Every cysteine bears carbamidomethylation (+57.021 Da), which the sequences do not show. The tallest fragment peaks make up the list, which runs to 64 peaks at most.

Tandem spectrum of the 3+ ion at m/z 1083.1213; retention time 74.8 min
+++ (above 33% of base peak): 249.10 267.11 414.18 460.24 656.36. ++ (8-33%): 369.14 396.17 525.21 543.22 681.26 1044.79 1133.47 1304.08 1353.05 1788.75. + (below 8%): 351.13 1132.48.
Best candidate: EHFEPEDDHSHVVGSQEYSASGS(ph)PVPSEK
Certainty: 35%
Could also be: EHFEPEDDHSHVVGSQEYSAS(ph)GSPVPSEK [10%]; EHFEPEDDHSHVVGSQEYS(ph)ASGSPVPSEK [10%]
Explained peaks for the first candidate:
* 460.24 = y_4
* 656.36 = y_6
* 1788.75 = y_17
* 1353.05 = y_25 2+
* 267.11 = b_2
* 414.18 = b_3
* 543.22 = b_4
* 1304.08 = y_25-H3PO4 2+
* 249.10 = b_2-H2O
* 396.17 = b_3-H2O
* 525.21 = b_4-H2O
* 1132.48 = b_20-NH3 2+

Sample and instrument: Sample: Caenorhabditis elegans. Sample conditions: material: whole animals, neuronal proteins labelled by TurboID; genotype: pan-neuronal pkc-1(A160E) gain of function; pan-neuronal TurboID; time: young adult; extract: streptavidin-enriched proteins, phosphopeptides. Proteins were proteolysed with trypsin. Note that the data were acquired on Q Exactive HF with HCD fragmentation.